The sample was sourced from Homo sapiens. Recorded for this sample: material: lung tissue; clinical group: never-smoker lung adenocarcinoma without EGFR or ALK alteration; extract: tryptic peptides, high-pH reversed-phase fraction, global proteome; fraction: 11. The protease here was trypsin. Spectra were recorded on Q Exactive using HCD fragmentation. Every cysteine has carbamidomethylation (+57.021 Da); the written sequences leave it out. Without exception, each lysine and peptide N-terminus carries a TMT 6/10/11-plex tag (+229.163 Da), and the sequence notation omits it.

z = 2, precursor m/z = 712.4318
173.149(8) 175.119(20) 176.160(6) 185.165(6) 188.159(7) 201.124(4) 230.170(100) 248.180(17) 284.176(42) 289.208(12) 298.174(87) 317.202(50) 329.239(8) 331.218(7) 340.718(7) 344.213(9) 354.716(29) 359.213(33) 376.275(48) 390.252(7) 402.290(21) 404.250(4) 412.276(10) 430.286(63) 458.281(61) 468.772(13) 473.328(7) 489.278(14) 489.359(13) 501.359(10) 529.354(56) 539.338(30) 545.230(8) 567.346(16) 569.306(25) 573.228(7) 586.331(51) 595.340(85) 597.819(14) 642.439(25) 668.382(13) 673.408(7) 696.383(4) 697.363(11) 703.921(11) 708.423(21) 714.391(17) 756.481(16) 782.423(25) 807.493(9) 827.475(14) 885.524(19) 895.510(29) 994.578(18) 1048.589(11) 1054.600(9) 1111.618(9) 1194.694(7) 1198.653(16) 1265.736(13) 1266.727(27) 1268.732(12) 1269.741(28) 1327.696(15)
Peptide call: SIVLNEYK
Reliability: 99%
Modifications: only the fixed ones; Formula: C60[13C]8H112N12[15N]2O18; Calculated mass: 1422.8488 Da; Precursor mass error: +0.2 ppm; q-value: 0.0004; Source protein: Polyribonucleotide nucleotidyltransferase 1, mitochondrial (PNPT1, Q8TCS8); Position in protein: 350-357; Neutral mass: 1422.849 Da; Order taken from the database: none
Peak assignments:
376.275 → y1 +K
539.338 → y2 +Y
668.382 → y3 +E
782.423 → y4 +N
895.510 → y5 +L
994.578 → y6 +V
317.202 → b1 +S
430.286 → b2 +I
529.354 → b3 +V
642.439 → b4 +L
756.481 → b5 +N
885.524 → b6 +E
1048.589 → b7 +Y
489.278 → y6-NH3++
412.276 → b2-H2O
289.208 → a1
402.290 → a2
501.359 → a3
703.921 → precursor-NH3++
230.170 → intact tag